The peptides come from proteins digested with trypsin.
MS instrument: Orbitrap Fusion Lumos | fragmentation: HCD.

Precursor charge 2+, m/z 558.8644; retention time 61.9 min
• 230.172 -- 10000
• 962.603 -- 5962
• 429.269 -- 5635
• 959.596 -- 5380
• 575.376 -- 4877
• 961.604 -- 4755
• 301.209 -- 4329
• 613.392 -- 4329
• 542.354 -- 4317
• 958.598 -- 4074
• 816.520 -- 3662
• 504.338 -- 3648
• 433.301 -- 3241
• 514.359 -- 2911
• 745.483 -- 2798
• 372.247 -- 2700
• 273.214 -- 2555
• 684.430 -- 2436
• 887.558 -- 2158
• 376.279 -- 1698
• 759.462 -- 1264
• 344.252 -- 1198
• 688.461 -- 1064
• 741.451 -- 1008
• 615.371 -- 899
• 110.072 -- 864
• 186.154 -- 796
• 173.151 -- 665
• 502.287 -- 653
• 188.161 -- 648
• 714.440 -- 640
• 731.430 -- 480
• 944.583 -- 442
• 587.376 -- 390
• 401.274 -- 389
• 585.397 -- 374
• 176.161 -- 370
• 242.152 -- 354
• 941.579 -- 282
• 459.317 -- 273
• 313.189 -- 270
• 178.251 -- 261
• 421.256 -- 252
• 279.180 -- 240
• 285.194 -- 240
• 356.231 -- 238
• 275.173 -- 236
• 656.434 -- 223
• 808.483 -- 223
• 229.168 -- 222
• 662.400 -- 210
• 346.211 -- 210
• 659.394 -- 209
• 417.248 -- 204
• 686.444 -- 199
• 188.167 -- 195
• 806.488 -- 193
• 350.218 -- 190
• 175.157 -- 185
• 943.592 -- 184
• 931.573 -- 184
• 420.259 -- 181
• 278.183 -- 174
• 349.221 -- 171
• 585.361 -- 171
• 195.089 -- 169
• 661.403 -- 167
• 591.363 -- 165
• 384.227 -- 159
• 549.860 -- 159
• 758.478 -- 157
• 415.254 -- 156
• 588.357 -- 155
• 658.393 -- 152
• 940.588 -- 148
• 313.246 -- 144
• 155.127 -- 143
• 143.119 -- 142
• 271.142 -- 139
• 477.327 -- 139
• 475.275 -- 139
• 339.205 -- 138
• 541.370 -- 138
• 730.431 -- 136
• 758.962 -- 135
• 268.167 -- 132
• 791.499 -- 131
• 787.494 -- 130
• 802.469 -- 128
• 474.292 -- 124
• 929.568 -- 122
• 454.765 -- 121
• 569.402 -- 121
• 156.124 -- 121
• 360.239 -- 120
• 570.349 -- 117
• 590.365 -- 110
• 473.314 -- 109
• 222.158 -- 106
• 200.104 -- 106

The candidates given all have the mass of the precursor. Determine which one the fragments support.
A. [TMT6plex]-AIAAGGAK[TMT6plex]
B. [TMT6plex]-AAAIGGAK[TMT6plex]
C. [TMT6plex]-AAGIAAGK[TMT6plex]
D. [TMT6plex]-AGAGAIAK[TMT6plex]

The answer is [TMT6plex]-AAGIAAGK[TMT6plex], option C.

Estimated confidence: 99%
Fragment matches: [(200.104, "internal AAG"), (230.172, "whole tag"), (242.152, "internal AGI"), (273.214, "a1"), (301.209, "b1"), (313.189, "internal AGIA"), (344.252, "a2"), (372.247, "b2"), (376.279, "y1"), (401.274, "a3"), (429.269, "b3"), (433.301, "y2"), (504.338, "y3"), (514.359, "a4"), (542.354, "b4"), (549.860, "prec-18^2"), (575.376, "y4"), (585.397, "a5"), (613.392, "b5"), (656.434, "a6"), (684.430, "b6"), (688.461, "y5"), (741.451, "b7"), (745.483, "y6"), (816.520, "y7")]